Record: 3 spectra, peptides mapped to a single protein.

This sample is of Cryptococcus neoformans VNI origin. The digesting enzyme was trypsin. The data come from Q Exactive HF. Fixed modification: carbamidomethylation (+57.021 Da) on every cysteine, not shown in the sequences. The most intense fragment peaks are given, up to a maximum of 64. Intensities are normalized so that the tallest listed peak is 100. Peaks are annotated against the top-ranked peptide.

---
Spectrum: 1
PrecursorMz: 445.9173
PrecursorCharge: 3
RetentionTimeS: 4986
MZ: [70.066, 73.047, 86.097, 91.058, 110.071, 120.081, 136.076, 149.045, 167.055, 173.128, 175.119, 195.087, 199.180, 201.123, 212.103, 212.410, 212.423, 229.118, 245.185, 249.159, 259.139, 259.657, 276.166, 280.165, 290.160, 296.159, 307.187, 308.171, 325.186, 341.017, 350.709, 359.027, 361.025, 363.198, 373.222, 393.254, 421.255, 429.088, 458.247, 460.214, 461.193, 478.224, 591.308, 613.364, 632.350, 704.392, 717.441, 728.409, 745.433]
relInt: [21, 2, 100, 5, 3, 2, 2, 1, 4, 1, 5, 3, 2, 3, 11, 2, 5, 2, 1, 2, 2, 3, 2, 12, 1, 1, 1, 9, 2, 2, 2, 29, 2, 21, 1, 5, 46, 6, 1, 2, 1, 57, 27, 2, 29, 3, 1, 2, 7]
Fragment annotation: P immonium at 70.066, L/I immonium at 86.097, H immonium at 110.071, y1 at 175.119, b2 at 195.087, int(LD-28) at 201.123, int(PN) at 212.103, int(LD) at 229.118, y2-17 at 259.139, b5^2 at 259.657, y2 at 276.166, b3-18 at 290.160, y5^2 at 296.159, b3 at 308.171, int(IPN) at 325.186, y3 at 363.198, b7^2 at 373.222, b4 at 421.255, y8^2 at 458.247, y4-18 at 460.214, y4-17 at 461.193, y4 at 478.224, y5 at 591.308, b6 at 632.350, y6 at 704.392, a7 at 717.441, b7-17 at 728.409, b7 at 745.433
Putative IDs:
  HGLIPNLLDSTR [99%]

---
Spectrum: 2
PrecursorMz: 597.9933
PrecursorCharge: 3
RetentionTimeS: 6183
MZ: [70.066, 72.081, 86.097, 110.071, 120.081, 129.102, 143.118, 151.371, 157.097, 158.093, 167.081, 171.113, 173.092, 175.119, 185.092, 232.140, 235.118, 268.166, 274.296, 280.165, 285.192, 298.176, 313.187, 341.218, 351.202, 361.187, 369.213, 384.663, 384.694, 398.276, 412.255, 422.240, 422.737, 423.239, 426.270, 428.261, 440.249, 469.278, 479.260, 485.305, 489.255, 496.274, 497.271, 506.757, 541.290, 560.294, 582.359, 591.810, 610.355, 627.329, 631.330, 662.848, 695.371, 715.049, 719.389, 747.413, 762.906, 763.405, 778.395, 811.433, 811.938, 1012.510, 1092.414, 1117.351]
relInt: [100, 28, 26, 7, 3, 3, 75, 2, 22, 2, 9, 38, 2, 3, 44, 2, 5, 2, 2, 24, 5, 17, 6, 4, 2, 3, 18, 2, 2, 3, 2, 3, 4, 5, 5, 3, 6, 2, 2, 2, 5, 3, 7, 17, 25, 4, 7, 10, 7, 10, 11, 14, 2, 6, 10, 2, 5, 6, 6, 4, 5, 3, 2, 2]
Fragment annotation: P immonium at 70.066, V immonium at 72.081, L/I immonium at 86.097, H immonium at 110.071, F immonium at 120.081, a2 at 143.118, int(PS-28) at 157.097, y1-17 at 158.093, int(PS-18) at 167.081, b2 at 171.113, y1 at 175.119, int(PS) at 185.092, int(PH) at 235.118, b3 at 268.166, int(PSL-18) at 280.165, int(PSL) at 298.176, int(LAAG) at 313.187, int(PSLA) at 369.213, int(PSLAA) at 440.249, y4 at 489.255, int(PSLAAG) at 497.271, y9^2 at 506.757, y16^3 at 541.290, y5 at 560.294, a7 at 582.359, y11^2 at 591.810, b7 at 610.355, y12^2 at 627.329, y6 at 631.330, y13^2 at 662.848, y14^2 at 719.389, y15^2 at 762.906, y15^2 13C at 763.405, y7 at 778.395, y16^2 at 811.433, y16^2 13C at 811.938, y9 at 1012.510
Putative IDs:
  AVPSLAAGLPHFAAGWAR [99%]

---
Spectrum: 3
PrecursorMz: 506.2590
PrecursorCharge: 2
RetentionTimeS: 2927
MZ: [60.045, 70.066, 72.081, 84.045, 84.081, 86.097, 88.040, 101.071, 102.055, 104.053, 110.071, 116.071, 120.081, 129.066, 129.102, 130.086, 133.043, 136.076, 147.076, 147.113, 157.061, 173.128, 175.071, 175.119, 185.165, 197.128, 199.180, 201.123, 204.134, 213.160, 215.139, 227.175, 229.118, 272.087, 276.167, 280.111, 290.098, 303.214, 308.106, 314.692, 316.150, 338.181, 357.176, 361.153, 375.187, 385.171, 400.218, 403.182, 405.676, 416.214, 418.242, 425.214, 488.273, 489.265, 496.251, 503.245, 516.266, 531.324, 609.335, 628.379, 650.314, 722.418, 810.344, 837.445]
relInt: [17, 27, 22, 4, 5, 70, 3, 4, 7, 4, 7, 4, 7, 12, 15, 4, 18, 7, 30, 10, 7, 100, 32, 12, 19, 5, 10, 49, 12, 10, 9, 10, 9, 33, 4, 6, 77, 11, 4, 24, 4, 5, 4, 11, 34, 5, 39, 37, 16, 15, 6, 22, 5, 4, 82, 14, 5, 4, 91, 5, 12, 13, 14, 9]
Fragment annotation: a1 at 60.045, L/I immonium at 86.097, D immonium at 88.040, Y immonium at 136.076, a2 at 147.076, b2-18 at 157.061, b2 at 175.071, y1 at 175.119, int(II-28) at 199.180, int(II) at 227.175, int(DI) at 229.118, b3-18 at 272.087, b3 at 290.098, int(SDI) at 316.150, y2 at 338.181, a4 at 375.187, b4-18 at 385.171, b4 at 403.182, y3 at 425.214, a5 at 488.273, y4 at 496.251, b5 at 516.266, y5 at 609.335, y6 at 722.418, y7 at 837.445
Putative IDs:
  SSDIIASYR [99%]
Probable co-eluting peptide: SICFSPDGK (2+), giving y1 at 147.113, b2 at 201.123, y2 at 204.134, b3 at 361.153, y4 at 416.214, y5 at 503.245, y6 at 650.314, y7 at 810.344

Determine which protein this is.
Glycogen debranching enzyme (CNAG_04879, J9VS96).